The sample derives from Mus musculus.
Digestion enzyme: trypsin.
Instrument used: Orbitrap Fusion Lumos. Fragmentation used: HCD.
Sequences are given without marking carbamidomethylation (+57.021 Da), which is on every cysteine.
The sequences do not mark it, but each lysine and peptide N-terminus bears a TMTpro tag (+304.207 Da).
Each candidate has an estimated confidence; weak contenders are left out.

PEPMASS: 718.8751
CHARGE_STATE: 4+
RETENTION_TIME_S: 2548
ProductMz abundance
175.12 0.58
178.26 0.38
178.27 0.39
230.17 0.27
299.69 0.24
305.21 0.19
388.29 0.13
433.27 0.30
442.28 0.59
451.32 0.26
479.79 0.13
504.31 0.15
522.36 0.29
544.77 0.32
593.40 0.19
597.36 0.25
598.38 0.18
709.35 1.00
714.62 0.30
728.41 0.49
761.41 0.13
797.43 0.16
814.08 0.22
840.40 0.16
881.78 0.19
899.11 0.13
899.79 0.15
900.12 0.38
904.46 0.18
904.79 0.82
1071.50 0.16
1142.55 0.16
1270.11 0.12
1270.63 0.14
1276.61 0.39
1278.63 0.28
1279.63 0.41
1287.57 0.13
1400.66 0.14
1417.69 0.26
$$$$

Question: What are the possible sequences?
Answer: QAQEKFDLSENCSERPGLR (almost certain, 99%)

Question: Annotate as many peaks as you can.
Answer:
m/z 175.12: y1+
m/z 442.28: y4+
m/z 598.38: y5+
m/z 299.69: y5++
m/z 544.77: y9++
m/z 1417.69: y12+
m/z 709.35: y12++
m/z 840.40: y14++
m/z 814.08: y18+++
m/z 433.27: b1+
m/z 504.31: b2+
m/z 761.41: b4+
m/z 597.36: b5++
m/z 728.41: b7++
m/z 797.43: y7-NH3+
m/z 1071.50: y9-NH3+
m/z 1287.57: y11-NH3+
m/z 1400.66: y12-NH3+
m/z 714.62: precursor-NH3++++
m/z 305.21: intact tag

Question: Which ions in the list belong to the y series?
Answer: y1, y4, y5, y9, y12, y14 and y18.

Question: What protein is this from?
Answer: Dynactin subunit 1 (Dctn1, O08788), residues 625 to 643.

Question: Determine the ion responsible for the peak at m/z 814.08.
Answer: The peak at m/z 814.08 belongs to y18+++, i.e. the last 18 residues (AQEKFDLSENCSERPGLR), charge 3+.